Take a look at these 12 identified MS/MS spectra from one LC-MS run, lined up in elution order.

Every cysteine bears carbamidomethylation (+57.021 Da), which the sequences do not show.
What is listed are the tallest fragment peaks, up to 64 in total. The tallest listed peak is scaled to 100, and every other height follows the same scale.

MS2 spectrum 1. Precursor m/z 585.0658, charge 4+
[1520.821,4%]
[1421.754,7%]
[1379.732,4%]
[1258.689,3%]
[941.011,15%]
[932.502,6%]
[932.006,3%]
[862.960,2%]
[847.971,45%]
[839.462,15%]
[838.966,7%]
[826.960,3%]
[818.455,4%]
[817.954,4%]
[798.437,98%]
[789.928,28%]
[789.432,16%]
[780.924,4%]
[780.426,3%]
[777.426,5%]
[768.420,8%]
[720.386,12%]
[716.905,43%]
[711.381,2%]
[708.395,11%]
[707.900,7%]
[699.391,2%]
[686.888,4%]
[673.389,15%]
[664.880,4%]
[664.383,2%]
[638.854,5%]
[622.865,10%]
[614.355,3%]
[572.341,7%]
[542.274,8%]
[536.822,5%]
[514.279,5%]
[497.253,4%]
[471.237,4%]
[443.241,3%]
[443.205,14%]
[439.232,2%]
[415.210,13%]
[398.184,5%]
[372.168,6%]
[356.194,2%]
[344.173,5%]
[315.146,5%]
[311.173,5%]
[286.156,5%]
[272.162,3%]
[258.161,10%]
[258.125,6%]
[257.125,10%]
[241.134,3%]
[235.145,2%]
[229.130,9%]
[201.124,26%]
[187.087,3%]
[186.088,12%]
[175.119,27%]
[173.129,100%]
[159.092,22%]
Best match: TVAGGAWVYSTTAAASVRSAVRR
Reliability: 0.99
PTMs: none; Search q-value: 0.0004; Source protein: Large ribosomal subunit protein eL43 (RpL37A, Q9VMU4); Organism: Drosophila melanogaster
Annotation: 175.119 is y1; 536.822 is y10(2+); 572.341 is y11(2+); 622.865 is y12(2+); 673.389 is y13(2+); 716.905 is y14(2+); 798.437 is y15(2+); 847.971 is y16(2+); 941.011 is y17(2+); 201.124 is b2; 272.162 is b3; 614.355 is y12-NH3(2+); 664.383 is y13-H2O(2+); 664.880 is y13-NH3(2+); 707.900 is y14-H2O(2+); 708.395 is y14-NH3(2+); 789.432 is y15-H2O(2+); 789.928 is y15-NH3(2+); 838.966 is y16-H2O(2+); 839.462 is y16-NH3(2+); 932.006 is y17-H2O(2+); 932.502 is y17-NH3(2+); 311.173 is b4-H2O; 439.232 is b6-H2O; 173.129 is a2; 186.088 is internal AGG; 257.125 is internal AGGA; 258.125 is internal AW; 258.161 is internal WV-CO; 286.156 is internal WV; 315.146 is internal GAW; 372.168 is internal GGAW; 159.092 is imm. W

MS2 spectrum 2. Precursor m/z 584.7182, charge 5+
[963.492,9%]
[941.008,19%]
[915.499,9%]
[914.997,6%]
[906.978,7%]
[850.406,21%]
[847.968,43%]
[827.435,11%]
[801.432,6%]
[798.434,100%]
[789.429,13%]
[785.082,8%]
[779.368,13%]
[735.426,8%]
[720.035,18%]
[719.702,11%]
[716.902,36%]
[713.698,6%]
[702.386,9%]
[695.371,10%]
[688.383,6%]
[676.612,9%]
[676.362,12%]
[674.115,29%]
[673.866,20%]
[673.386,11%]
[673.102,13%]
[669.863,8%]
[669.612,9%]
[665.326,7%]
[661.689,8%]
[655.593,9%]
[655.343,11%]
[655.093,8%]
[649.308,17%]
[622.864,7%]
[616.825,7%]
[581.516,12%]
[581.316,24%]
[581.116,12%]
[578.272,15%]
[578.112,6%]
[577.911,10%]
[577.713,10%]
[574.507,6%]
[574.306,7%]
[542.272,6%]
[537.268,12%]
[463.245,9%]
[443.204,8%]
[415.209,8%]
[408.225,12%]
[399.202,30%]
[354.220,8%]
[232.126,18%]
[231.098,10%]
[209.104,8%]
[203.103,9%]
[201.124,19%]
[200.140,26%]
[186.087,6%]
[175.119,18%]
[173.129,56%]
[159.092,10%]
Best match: NLLRTHTTAVSARMLYKLANQEGGFK
Reliability: 0.90
PTMs: none; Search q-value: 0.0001; Source protein: Phenylalanine--tRNA ligase alpha subunit (alpha-PheRS, Q9W3J5); Organism: Drosophila melanogaster
Annotation: 408.225 is y4; 537.268 is y5; 665.326 is y6; 779.368 is y7; 850.406 is y8; 963.492 is y9; 906.978 is y16(2+); 661.689 is y18(3+); 695.371 is y19(3+); 735.426 is b6; 914.997 is b16(2+); 200.140 is a2; 581.116 is p-H2O(5+); 581.316 is p-NH3(5+); 581.516 is p-NH3(5+) isotope; 915.499 is b16(2+) isotope

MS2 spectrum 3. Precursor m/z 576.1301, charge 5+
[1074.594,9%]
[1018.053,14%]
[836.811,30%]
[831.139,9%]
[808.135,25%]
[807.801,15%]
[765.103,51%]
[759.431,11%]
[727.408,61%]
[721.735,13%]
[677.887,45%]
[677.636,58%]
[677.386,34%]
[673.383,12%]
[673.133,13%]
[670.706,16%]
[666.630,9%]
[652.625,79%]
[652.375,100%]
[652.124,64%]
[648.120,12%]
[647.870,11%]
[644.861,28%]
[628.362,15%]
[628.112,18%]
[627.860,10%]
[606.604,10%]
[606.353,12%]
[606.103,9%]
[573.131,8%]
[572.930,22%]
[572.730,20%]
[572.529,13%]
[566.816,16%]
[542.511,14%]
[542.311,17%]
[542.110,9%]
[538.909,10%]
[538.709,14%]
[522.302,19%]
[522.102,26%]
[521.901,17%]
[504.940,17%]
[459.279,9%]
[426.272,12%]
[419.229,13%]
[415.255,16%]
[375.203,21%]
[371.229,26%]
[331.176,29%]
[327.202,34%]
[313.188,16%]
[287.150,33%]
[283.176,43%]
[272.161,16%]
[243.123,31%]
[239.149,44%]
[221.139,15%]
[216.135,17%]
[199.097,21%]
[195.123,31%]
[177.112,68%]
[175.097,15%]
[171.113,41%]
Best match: GLTPSKIGIILRDSHGVAQVRFVNGNK
Reliability: 0.90
PTMs: none; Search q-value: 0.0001; Source protein: Small ribosomal subunit protein uS15 (RpS13, Q03334); Organism: Drosophila melanogaster
Annotation: 566.816 is y10(2+); 644.861 is y12(2+); 504.940 is y14(3+); 670.706 is y18(3+); 727.408 is y20(3+); 765.103 is y21(3+); 807.801 is y22(3+); 836.811 is y23(3+); 521.901 is y24(5+); 542.110 is y25(5+); 171.113 is b2; 272.161 is b3; 572.529 is p-H2O(5+); 572.730 is p-NH3(5+); 313.188 is internal PSK; 426.272 is internal PSKI; 522.102 is y24(5+) isotope; 522.302 is y24(5+) 2nd isotope; 542.311 is y25(5+) isotope; 542.511 is y25(5+) 2nd isotope; 572.930 is p-NH3(5+) isotope; 573.131 is p-NH3(5+) 2nd isotope; 808.135 is y22(3+) isotope

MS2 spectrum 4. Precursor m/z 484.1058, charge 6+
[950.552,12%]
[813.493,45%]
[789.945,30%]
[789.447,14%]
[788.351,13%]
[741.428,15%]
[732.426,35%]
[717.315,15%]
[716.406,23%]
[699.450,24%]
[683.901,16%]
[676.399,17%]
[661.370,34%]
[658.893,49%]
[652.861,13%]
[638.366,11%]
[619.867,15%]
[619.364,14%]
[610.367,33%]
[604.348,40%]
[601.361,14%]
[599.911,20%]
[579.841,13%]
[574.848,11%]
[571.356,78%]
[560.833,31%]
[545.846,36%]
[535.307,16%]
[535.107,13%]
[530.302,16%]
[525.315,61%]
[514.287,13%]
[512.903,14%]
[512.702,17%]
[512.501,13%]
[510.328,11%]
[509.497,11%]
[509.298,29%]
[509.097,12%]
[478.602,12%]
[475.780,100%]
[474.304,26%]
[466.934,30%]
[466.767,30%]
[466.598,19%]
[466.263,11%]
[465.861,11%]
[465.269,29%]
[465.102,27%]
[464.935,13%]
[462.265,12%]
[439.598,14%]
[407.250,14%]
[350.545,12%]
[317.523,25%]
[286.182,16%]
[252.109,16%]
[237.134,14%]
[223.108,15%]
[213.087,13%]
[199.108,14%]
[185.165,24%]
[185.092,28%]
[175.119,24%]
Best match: DPEPQVRRVALVAFNSAVHNKPSLVR
Reliability: 0.90
PTMs: none; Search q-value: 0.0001; Source protein: Cullin-associated NEDD8-dissociated protein 1 (Cand1, Q9VKY2); Organism: Drosophila melanogaster
Annotation: 175.119 is y1; 474.304 is y4; 571.356 is y5; 286.182 is y5(2+); 699.450 is y6; 813.493 is y7; 407.250 is y7(2+); 950.552 is y8; 475.780 is y8(2+); 317.523 is y8(3+); 525.315 is y9(2+); 350.545 is y9(3+); 560.833 is y10(2+); 604.348 is y11(2+); 661.370 is y12(2+); 464.935 is y25(6+); 213.087 is b2; 716.406 is b13(2+); 789.945 is b14(2+); 652.861 is y12-NH3(2+); 185.092 is a2; 237.134 is internal VH; 252.109 is internal HN; 465.102 is y25(6+) isotope; 465.269 is y25(6+) 2nd isotope

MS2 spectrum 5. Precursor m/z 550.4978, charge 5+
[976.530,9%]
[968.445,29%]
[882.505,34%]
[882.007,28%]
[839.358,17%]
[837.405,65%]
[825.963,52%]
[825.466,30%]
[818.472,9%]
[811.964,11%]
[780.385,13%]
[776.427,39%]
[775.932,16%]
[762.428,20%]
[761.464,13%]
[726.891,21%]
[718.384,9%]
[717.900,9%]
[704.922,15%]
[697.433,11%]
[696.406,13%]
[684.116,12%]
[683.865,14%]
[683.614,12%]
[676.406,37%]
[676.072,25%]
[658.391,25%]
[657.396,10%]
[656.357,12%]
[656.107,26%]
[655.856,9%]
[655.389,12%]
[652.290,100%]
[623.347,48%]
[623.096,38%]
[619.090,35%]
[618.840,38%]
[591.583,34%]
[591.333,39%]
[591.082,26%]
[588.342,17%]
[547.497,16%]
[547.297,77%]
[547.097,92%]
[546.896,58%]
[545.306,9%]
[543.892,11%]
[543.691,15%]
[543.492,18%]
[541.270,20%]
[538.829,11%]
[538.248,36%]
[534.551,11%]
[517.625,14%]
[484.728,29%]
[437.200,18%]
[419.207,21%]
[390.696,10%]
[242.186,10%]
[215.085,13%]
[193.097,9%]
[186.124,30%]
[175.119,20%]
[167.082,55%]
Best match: QMQNIRTSLRGLAVVLMGKNTMMR
Reliability: 0.90
PTMs: none; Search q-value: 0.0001; Source protein: Large ribosomal subunit protein uL10 (RpLP0, P19889); Organism: Drosophila melanogaster
Annotation: 175.119 is y1; 437.200 is y3; 538.248 is y4; 652.290 is y5; 780.385 is y6; 390.696 is y6(2+); 837.405 is y7; 419.207 is y7(2+); 968.445 is y8; 484.728 is y8(2+); 541.270 is y9(2+); 726.891 is b13-NH3(2+); 775.932 is b14-H2O(2+); 776.427 is b14-NH3(2+); 825.466 is b15-H2O(2+); 825.963 is b15-NH3(2+); 882.007 is b16-H2O(2+); 882.505 is b16-NH3(2+); 976.530 is b18-NH3(2+); 546.896 is p-H2O(5+); 547.097 is p-NH3(5+); 186.124 is internal GK; 547.297 is p-NH3(5+) isotope; 547.497 is p-NH3(5+) 2nd isotope

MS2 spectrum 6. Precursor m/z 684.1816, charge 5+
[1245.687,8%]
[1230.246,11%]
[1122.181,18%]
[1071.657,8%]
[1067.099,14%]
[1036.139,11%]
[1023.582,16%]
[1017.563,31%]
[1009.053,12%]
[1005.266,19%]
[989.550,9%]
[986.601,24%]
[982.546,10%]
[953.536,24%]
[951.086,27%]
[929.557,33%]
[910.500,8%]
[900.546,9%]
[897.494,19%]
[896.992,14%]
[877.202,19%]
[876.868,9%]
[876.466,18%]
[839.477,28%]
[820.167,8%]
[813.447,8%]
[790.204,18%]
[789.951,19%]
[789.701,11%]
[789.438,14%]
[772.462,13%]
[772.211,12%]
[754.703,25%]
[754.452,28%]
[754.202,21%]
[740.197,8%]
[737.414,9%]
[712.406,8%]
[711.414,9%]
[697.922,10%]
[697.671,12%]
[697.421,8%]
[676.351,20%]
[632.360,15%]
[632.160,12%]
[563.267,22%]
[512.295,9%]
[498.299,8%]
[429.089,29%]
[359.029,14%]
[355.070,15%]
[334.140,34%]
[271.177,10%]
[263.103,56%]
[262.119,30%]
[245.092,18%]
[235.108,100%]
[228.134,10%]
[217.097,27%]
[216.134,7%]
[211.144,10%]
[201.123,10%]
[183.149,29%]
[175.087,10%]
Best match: FNPITGKVAEGGLVQLDYRIKQLSLLGETEK
Reliability: 0.90
PTMs: none; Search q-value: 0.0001
Annotation: 563.267 is y5; 676.351 is y6; 789.438 is y7; 876.466 is y8; 989.550 is y9; 839.477 is y14(2+); 896.992 is y15(2+); 953.536 is y16(2+); 1017.563 is y17(2+); 1067.099 is y18(2+); 982.546 is y27(3+); 262.119 is b2; 1009.053 is y17-NH3(2+); 245.092 is b2-NH3; 228.134 is internal GGL; 897.494 is y15(2+) isotope

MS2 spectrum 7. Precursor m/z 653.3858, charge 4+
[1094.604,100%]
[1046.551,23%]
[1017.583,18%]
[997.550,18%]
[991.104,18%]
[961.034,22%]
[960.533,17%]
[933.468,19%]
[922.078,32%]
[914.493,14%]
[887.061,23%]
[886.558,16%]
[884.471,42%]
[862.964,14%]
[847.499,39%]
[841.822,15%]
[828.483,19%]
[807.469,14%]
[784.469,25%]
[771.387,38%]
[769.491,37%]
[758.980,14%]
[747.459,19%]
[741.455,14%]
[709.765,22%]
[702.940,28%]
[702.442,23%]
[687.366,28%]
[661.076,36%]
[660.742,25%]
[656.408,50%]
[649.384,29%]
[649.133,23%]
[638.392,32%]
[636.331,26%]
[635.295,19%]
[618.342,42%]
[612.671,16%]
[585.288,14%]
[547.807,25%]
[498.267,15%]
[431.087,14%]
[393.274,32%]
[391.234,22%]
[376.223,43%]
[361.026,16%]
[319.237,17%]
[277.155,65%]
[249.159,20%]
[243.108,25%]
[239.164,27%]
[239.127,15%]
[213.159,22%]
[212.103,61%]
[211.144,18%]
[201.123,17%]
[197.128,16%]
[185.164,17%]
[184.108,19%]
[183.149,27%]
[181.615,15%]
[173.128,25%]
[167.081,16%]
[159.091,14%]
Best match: AGNQLFHAAALLKLFQLTRELKK
Reliability: 0.90
PTMs: none; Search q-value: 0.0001; Source protein: Eukaryotic translation initiation factor 3 subunit A (eIF3a, Q9VN25); Organism: Drosophila melanogaster
Annotation: 638.392 is y10(2+); 702.442 is y11(2+); 758.980 is y12(2+); 886.558 is y15(2+); 922.078 is y16(2+); 660.742 is y17(3+); 709.765 is y18(3+); 747.459 is y19(3+); 243.108 is b3; 656.408 is y5-NH3; 961.034 is b18-NH3(2+); 649.133 is p-NH3(4+); 649.384 is p-NH3(4+) isotope; 661.076 is y17(3+) isotope; 702.940 is y11(2+) isotope; 887.061 is y15(2+) isotope

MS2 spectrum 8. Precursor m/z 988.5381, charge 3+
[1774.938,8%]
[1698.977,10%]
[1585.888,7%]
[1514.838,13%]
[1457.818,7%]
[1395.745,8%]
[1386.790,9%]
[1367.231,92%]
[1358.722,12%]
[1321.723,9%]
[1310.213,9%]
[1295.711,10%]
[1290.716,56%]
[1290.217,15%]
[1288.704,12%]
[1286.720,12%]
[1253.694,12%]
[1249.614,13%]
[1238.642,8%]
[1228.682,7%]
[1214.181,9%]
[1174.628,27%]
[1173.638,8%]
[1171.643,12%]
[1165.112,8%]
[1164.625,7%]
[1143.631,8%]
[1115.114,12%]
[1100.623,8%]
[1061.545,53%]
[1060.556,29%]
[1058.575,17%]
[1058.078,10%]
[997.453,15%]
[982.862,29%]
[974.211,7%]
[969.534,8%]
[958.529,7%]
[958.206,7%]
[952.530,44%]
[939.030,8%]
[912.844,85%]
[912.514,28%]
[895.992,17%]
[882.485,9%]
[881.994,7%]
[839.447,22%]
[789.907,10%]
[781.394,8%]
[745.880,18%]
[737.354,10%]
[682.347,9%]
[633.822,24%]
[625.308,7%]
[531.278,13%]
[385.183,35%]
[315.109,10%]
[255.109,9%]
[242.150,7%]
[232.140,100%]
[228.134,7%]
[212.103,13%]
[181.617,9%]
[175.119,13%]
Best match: (ac)-ADRPCAGNILRIAGAVILPNLGGIYNGR
Reliability: 0.90
PTMs: acetylation on the N-terminus; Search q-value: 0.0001; Source protein: GH02075p (Tspo, Q9VPR1); Organism: Drosophila melanogaster
Annotation: 175.119 is y1; 232.140 is y2; 1060.556 is y10; 1173.638 is y11; 1286.720 is y12; 1290.217 is y25(2+); 912.514 is y26(3+); 385.183 is b3; 997.453 is b9; 633.822 is b11(2+); 789.907 is b15(2+); 839.447 is b16(2+); 895.992 is b17(2+); 952.530 is b18(2+); 1058.078 is b20(2+); 1171.643 is b23(2+); 1249.614 is b11-NH3; 625.308 is b11-NH3(2+); 745.880 is b14-NH3(2+); 781.394 is b15-NH3(2+); 982.862 is p-NH3(3+); 228.134 is internal GAV; 242.150 is internal IAG; 912.844 is y26(3+) isotope; 1058.575 is b20(2+) isotope

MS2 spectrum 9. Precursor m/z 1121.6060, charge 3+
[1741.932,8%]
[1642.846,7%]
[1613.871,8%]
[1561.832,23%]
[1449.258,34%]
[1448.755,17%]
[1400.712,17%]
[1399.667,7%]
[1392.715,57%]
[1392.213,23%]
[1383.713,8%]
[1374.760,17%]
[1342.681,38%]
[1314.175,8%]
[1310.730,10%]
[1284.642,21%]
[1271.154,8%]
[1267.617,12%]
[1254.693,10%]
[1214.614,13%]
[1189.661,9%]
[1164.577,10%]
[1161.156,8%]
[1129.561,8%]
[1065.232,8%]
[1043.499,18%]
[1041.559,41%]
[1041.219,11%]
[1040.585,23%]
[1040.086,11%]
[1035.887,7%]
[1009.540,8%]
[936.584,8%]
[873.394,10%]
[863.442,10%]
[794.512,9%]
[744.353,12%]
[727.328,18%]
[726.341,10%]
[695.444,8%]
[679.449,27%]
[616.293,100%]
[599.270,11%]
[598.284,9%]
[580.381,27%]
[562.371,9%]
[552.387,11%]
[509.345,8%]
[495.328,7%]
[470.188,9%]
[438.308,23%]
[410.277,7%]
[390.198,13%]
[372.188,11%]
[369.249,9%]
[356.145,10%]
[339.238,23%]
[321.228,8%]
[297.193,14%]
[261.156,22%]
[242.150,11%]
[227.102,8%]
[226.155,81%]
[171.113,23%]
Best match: GLAPKLVGSLVAMVVSDRVADQLGLEQPEENK
Reliability: 0.99
PTMs: none; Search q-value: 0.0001; Source protein: LD43650p (Mtch, Q9V3Y4); Organism: Drosophila melanogaster
Annotation: 261.156 is y2; 390.198 is y3; 616.293 is y5; 744.353 is y6; 873.394 is y7; 1043.499 is y9; 1284.642 is y11; 1399.667 is y12; 863.442 is y15(2+); 1164.577 is y21(2+); 1314.175 is y24(2+); 1342.681 is y25(2+); 1392.213 is y26(2+); 1448.755 is y27(2+); 1041.219 is y29(3+); 171.113 is b2; 242.150 is b3; 580.381 is b6; 679.449 is b7; 936.584 is b10; 1040.086 is b21(2+); 372.188 is y3-H2O; 598.284 is y5-H2O; 599.270 is y5-NH3; 726.341 is y6-H2O; 727.328 is y6-NH3; 1267.617 is y11-NH3; 1383.713 is y26-NH3(2+); 562.371 is b6-H2O; 552.387 is a6; 226.155 is internal PK; 227.102 is internal PE; 297.193 is internal APK; 339.238 is internal PKL; 356.145 is internal PEE; 410.277 is internal LAPK; 438.308 is internal PKLV; 470.188 is internal PEEN; 495.328 is internal PKLVG; 1040.585 is b21(2+) isotope; 1392.715 is y26(2+) isotope; 1449.258 is y27(2+) isotope

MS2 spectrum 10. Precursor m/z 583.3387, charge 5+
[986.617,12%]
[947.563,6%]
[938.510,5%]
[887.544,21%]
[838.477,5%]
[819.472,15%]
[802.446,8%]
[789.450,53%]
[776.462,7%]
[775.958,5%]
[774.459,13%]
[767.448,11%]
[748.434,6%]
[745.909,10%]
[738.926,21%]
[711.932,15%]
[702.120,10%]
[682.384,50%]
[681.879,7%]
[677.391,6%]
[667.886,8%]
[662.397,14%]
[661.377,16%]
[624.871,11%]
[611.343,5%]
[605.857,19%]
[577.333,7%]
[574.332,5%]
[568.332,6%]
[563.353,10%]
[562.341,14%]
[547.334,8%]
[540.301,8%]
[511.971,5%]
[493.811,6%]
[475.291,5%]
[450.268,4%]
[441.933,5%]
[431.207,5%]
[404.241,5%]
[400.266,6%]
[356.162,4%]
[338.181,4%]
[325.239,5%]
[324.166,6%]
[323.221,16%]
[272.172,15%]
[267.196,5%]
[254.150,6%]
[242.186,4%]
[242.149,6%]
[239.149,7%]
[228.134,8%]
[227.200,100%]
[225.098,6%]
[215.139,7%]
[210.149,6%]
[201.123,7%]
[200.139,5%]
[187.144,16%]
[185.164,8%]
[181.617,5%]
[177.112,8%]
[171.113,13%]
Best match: (pyro)-QPLKLNAAKACAIQVLSHVLLNFKPR
Reliability: 0.99
PTMs: cyclisation to pyroglutamate on the N-terminus; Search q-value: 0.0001
Annotation: 272.172 is y2; 400.266 is y3; 547.334 is y4; 661.377 is y5; 774.459 is y6; 887.544 is y7; 986.617 is y8; 493.811 is y8(2+); 562.341 is y9(2+); 605.857 is y10(2+); 404.241 is y10(3+); 662.397 is y11(2+); 441.933 is y11(3+); 711.932 is y12(2+); 775.958 is y13(2+); 450.268 is b4; 563.353 is b5; 677.391 is b6; 748.434 is b7; 819.472 is b8; 947.563 is b9; 681.879 is b13(2+); 745.909 is b14(2+); 568.332 is b16(3+); 789.450 is b22(3+); 838.477 is b23(3+); 767.448 is y13-NH3(2+); 802.446 is b8-NH3; 200.139 is internal AK; 201.123 is internal LS; 225.098 is internal SH; 228.134 is internal LN; 242.149 is internal IQ; 242.186 is internal LK; 324.166 is internal SHV; 338.181 is internal LSH; 431.207 is internal AKAC; 776.462 is y13(2+) isotope

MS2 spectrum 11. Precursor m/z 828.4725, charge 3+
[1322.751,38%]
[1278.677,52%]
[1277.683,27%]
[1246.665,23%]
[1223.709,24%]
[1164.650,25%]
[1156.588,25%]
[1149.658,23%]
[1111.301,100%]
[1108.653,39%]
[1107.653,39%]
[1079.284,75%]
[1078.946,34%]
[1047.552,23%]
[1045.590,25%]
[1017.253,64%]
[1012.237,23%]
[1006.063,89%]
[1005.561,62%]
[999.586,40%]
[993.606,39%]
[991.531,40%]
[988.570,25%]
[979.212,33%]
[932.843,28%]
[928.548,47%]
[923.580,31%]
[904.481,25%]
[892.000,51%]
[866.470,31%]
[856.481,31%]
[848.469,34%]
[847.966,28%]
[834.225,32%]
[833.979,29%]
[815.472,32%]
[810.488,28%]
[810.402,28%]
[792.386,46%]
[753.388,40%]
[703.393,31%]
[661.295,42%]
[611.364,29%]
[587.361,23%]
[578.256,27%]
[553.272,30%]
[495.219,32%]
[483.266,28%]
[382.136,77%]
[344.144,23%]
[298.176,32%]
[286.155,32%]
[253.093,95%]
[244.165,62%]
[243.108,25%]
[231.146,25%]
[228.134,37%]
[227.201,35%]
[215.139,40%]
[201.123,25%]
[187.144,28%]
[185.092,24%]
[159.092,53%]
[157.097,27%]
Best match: DIRPLTLLANVDYALLDLRGNK
Reliability: 0.90
PTMs: none; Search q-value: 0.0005; Source protein: Nuclear RNA export factor 2 (nxf2, Q9VV73); Organism: Drosophila melanogaster
Annotation: 587.361 is y5; 815.472 is y7; 928.548 is y8; 999.586 is y9; 1277.683 is y11; 298.176 is b5(2+); 993.606 is b9; 1107.653 is b10; 1005.561 is b18(2+); 201.123 is a2; 1006.063 is b18(2+) isotope; 1108.653 is b10 isotope

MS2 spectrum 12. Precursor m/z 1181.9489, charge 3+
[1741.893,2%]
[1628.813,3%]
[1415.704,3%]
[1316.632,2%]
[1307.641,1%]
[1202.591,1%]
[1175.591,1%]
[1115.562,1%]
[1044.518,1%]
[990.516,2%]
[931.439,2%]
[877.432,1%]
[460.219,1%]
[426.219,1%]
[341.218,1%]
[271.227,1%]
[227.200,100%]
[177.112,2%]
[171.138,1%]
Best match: (ac)-AAQFFNRIGQMGLGVAVLGGVVNSALYNVEGGHR
Reliability: 0.90
PTMs: acetylation on the N-terminus; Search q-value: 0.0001; Source protein: Prohibitin 1 (Phb1, P24156); Organism: Drosophila melanogaster
Annotation: 426.219 is y4; 931.439 is y8; 1044.518 is y9; 1115.562 is y10; 1202.591 is y11; 1316.632 is y12; 1415.704 is y13; 1628.813 is y16; 1741.893 is y17; 460.219 is b4; 877.432 is b7; 990.516 is b8; 1175.591 is b10

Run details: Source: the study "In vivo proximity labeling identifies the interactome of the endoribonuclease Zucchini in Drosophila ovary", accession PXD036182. The sample derives from Drosophila melanogaster. Digestion protease: trypsin. Fragmentation was carried out by HCD, with Orbitrap Eclipse as the instrument.